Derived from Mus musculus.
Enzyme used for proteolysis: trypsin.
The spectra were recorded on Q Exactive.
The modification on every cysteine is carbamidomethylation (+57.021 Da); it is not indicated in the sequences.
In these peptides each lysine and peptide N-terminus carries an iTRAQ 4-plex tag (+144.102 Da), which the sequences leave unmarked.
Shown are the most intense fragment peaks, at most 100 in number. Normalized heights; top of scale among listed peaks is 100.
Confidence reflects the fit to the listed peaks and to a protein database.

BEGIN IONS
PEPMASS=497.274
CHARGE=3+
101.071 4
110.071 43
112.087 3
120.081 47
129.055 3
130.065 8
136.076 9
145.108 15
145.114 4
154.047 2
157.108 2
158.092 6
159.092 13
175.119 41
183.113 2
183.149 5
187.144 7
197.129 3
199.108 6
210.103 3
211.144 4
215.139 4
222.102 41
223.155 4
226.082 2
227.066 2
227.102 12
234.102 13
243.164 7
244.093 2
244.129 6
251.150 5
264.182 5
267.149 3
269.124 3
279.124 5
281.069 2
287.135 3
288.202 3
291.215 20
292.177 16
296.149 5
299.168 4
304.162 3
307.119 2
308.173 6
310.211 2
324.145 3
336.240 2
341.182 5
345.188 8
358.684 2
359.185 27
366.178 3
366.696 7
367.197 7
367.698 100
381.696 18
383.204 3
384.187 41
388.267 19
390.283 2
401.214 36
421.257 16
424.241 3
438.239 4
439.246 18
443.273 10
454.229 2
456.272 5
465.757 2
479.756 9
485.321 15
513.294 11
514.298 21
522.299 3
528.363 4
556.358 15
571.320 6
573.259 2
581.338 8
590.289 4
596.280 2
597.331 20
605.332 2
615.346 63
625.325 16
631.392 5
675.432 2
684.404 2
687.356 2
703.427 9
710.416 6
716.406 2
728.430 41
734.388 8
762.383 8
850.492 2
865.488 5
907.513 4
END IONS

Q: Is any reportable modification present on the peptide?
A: Negative.

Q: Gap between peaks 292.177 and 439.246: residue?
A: It works out to 147.069, which fits phenylalanine (F) (residue mass 147.068).

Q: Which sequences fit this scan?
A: FFWHLTLPER
Est. probability: 99%

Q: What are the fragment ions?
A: 110.07 -> H immonium, 112.09 -> R-NH3 immonium, 120.08 -> F immonium, 145.11 -> whole tag, 157.11 -> y1-H2O, 158.09 -> y1-NH3, 159.09 -> W immonium, 175.12 -> y1, 183.15 -> int LP-CO, 187.14 -> int LT-CO, 197.13 -> int LT-H2O, 199.11 -> int PE-CO, 211.14 -> int LP, 215.14 -> int LT, 223.16 -> int HL-CO, 227.10 -> int PE, 251.15 -> int HL, 264.18 -> a1, 287.14 -> y2-NH3, 292.18 -> b1, 296.15 -> int WH-CO, 299.17 -> y5-H2O++, 304.16 -> y2, 308.17 -> y5++, 324.15 -> int WH, 381.70 -> b4++, 383.20 -> y3-H2O, 384.19 -> y3-NH3, 401.21 -> y3, 424.24 -> y7-H2O++, 438.24 -> b5++, 439.25 -> b2, 479.76 -> b6-H2O++, 514.30 -> y4, 597.33 -> a3, 615.35 -> y5, 625.33 -> b3, 710.42 -> y6-H2O, 728.43 -> y6, 734.39 -> a4, 762.38 -> b4, 865.49 -> y7

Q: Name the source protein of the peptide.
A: Caspase-6 (Casp6, O08738), residues 38 to 47.

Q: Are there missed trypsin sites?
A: It has none.

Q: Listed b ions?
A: b1, b2, b3, b4 and b5.